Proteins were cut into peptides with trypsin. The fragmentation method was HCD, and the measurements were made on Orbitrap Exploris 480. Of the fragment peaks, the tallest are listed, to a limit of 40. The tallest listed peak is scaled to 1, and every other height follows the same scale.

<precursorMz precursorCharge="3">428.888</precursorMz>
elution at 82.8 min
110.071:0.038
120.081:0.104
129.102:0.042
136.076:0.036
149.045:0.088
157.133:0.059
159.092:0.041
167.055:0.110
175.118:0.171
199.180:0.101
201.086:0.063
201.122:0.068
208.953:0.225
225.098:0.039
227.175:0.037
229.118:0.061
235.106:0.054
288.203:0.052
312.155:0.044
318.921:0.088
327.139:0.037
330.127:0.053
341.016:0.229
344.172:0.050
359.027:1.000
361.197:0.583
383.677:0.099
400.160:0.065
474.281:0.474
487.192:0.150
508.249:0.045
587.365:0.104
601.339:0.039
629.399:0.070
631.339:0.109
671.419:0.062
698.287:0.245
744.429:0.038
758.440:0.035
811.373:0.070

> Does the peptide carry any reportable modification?
None to report.

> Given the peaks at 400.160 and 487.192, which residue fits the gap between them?
A residue mass of 87.032, that of serine (S), matches the observed gap of 87.032.

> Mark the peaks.
immonium H 110.071; immonium F 120.081; immonium W 159.092; y1 175.118; int. II-CO 199.180; int. HS 225.098; int. II 227.175; a2 235.106; y2-NH3 344.172; y2 361.197; b3 400.160; y3 474.281; b4 487.192; y4 587.365; b6 698.287; b7 811.373

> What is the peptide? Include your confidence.
DFHSPNIIWR
Reliability: confident
Other contenders: n/a

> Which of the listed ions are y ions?
y1, y2, y3 and y4.

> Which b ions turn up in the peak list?
b3, b4, b6 and b7.

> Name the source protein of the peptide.
tRNA threonylcarbamoyladenosine biosynthesis protein TsaE (RL0029, Q1MNC8, Rhizobium johnstonii), residues 364 to 373 (other genes whose proteins hold it: 11).

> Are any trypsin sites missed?
No missed cleavages.